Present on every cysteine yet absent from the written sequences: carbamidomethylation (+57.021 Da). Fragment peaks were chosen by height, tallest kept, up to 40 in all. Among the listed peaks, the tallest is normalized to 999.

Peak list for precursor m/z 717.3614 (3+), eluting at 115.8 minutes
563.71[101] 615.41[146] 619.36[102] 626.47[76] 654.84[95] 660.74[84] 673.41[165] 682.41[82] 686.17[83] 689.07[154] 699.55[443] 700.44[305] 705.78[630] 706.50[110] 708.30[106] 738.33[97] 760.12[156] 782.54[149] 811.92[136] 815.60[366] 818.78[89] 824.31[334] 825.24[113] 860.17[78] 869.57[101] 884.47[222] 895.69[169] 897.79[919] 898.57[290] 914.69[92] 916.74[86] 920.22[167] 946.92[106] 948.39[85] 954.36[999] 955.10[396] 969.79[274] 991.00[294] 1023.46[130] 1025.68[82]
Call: VLVAMDEFHGIISSYQANR 90%
Monoisotopic mass: 2149.0626 Da; Intensity explained: 10%; Bonds covered: 5 of 18; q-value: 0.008; Taxon: Staphylococcus aureus; Observed mass: 2149.062 Da; Order taken from the database: V1-L2, D6-S13, S14-R19
Peak annotations:
mz,ion
738.33,y6
818.78,y14++
884.47,y15++
920.22,y16++
969.79,y17++

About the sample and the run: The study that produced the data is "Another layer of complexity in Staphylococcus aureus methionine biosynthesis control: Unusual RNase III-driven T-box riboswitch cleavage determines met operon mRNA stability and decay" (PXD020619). The sample comes from Staphylococcus aureus subsp. aureus str. Newman. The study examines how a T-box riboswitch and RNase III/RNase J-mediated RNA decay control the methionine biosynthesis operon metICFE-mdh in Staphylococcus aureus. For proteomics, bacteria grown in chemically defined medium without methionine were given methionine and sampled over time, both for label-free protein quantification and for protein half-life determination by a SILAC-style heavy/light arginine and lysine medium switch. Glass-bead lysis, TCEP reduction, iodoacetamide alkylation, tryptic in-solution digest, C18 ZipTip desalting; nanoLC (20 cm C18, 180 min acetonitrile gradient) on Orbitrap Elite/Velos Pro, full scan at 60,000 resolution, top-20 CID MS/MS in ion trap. Digestion of the proteins employed trypsin. Tandem mass spectra were obtained by CID. Expect fragment mass errors of up to 0.5 m/z.